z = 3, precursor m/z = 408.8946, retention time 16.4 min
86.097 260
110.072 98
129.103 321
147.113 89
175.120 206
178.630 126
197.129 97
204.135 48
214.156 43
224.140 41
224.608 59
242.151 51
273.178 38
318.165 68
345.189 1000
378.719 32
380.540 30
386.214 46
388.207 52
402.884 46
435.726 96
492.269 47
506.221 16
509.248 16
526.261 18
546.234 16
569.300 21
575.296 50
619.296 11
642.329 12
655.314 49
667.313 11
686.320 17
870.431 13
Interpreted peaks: immonium L/I at 86.097; immonium H at 110.072; y1-H2O at 129.103; y1 at 147.113; y2 at 204.135; a2 at 214.156; b2-H2O at 224.140; b2 at 242.151; y8++ at 435.726; y9++ at 492.269; y5-NH3 at 509.248; y6 at 655.314; y8 at 870.431
Proposed peptide: QIISKEQGHGK [99%]
Mods: none
Theoretical neutral mass: 1223.6622 Da
Precursor error: -0.2 ppm
Share of listed intensity explained: 37%
Cleavages seen: 5 of 10
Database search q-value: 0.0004
Protein match: Phenylalanine--tRNA ligase beta subunit (Farsb, Q9WUA2)
Neutral mass: 1223.662 Da
Residues the ladder does not order: Q1-I2, S4-K5, E6-H9

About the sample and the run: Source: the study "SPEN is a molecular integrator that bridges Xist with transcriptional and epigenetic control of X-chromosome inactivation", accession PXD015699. Biological source: Mus musculus. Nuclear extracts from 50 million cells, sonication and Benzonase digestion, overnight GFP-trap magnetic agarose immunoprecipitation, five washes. Sample conditions: material: nuclear extract; extract: GFP-trap immunoprecipitate. Digested with trypsin. Spectra were acquired by HCD fragmentation; the instrument was Q Exactive HF-X.